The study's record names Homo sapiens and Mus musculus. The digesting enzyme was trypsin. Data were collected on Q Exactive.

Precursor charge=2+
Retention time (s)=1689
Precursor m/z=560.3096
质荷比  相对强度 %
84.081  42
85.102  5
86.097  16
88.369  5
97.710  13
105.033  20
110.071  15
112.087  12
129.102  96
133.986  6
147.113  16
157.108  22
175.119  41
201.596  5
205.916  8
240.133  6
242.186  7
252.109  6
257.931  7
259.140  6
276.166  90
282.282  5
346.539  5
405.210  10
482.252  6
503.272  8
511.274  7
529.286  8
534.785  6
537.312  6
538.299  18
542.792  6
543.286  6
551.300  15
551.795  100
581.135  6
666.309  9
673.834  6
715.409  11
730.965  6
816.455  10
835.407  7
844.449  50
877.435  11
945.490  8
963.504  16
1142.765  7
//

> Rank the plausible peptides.
RKTLSEETR
Assignment confidence: 0.98

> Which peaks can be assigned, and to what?
551.80 p-NH3²⁺ | 276.17 y2 | 844.45 b7 | 84.08 imm. K-NH3 | 175.12 y1 | 157.11 y1-H2O | 86.10 imm. L/I | 963.50 y8 | 551.30 p-H2O²⁺ | 112.09 imm. R-NH3 | 715.41 b6 | 816.46 a7 | 405.21 y3 | 945.49 b8 | 835.41 y7 | 259.14 y2-NH3 | 482.25 y8²⁺

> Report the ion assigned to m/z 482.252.
m/z 482.252 is identified as y8²⁺, representing the last 8 residues (KTLSEETR), charge 2+.

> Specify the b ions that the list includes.
b6, b7 and b8.

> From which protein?
ATPase family AAA domain-containing protein 3A (ATAD3A, Q9NVI7, Homo sapiens), residues 116 to 124 (other genes whose proteins hold it: 1).

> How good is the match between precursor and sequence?
Taking 560.3095 as the calculated m/z, the error equals +0.2 ppm.